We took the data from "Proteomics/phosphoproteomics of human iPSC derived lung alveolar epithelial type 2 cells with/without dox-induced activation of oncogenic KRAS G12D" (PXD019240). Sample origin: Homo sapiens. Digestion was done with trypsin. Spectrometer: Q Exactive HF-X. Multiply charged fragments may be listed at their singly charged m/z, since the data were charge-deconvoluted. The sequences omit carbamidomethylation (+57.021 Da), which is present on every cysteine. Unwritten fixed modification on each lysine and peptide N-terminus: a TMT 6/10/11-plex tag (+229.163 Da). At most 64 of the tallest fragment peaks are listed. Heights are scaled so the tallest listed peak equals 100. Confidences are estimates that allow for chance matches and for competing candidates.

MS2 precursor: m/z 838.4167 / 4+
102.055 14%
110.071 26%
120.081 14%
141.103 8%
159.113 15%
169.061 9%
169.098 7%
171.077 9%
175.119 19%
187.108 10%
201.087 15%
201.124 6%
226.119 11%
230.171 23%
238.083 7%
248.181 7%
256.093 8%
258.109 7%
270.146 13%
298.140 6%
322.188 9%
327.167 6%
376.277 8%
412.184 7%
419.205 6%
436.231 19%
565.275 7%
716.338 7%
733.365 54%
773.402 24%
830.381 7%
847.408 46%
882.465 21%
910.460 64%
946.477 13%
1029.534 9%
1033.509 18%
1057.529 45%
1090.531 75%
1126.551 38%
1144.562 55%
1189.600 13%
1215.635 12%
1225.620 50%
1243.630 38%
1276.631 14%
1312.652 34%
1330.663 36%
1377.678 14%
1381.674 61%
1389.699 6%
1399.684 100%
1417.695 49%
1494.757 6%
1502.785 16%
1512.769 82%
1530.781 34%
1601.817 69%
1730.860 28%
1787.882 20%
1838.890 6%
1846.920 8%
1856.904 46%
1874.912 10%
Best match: TEQGGAHFSVSSLAEGSVTSVGSVNPAENFR
Estimated confidence: 0.99
Chemical formula: C140[13C]4H225N40[15N]O51 | Calculated monoisotopic mass: 3349.6378 Da | Bonds covered: 24 of 30 | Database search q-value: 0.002 | Protein: X-ray repair cross-complementing protein 5 (XRCC5, P13010) | Position in protein: 569-599 | Taxon: Homo sapiens | Order not fixed by the main ion series: T1-A6, P26-A27
Labelled peaks:
102.055 14% "imm(E)"
110.071 26% "imm(H)"
120.081 14% "imm(F)"
141.103 8% "int. PA-CO"
159.113 15% "int. SV-CO"
169.061 9% "unassigned"
169.098 7% "int. PA"
171.077 9% "unassigned"
175.119 19% "y1"
187.108 10% "int. SV"
201.087 15% "int. AE"
201.124 6% "int. SL"
226.119 11% "unassigned"
230.171 23% "intact tag"
238.083 7% "unassigned"
248.181 7% "unassigned"
256.093 8% "unassigned"
258.109 7% "int. EQ"
270.146 13% "unassigned"
298.140 6% "int. PAE"
322.188 9% "y2"
327.167 6% "unassigned"
376.277 8% "unassigned"
412.184 7% "int. NPAE"
419.205 6% "y3-NH3"
436.231 19% "y3"
565.275 7% "y4"
716.338 7% "y6-NH3"
733.365 54% "y6"
773.402 24% "b6"
830.381 7% "y7-NH3"
847.408 46% "y7"
882.465 21% "a7"
910.460 64% "b7"
946.477 13% "y8"
1029.534 9% "a8"
1033.509 18% "y9"
1057.529 45% "b8"
1090.531 75% "y10"
1126.551 38% "b9-H2O"
1144.562 55% "b9"
1189.600 13% "y11"
1215.635 12% "a10"
1225.620 50% "b10-H2O"
1243.630 38% "b10"
1276.631 14% "y12"
1312.652 34% "b11-H2O"
1330.663 36% "b11"
1377.678 14% "y13"
1381.674 61% "unassigned"
1389.699 6% "a12"
1399.684 100% "b12-H2O"
1417.695 49% "b12"
1494.757 6% "unassigned"
1502.785 16% "a13"
1512.769 82% "b13-H2O"
1530.781 34% "b13"
1601.817 69% "b14"
1730.860 28% "b15"
1787.882 20% "b16"
1838.890 6% "unassigned"
1846.920 8% "a17"
1856.904 46% "b17-H2O"
1874.912 10% "b17"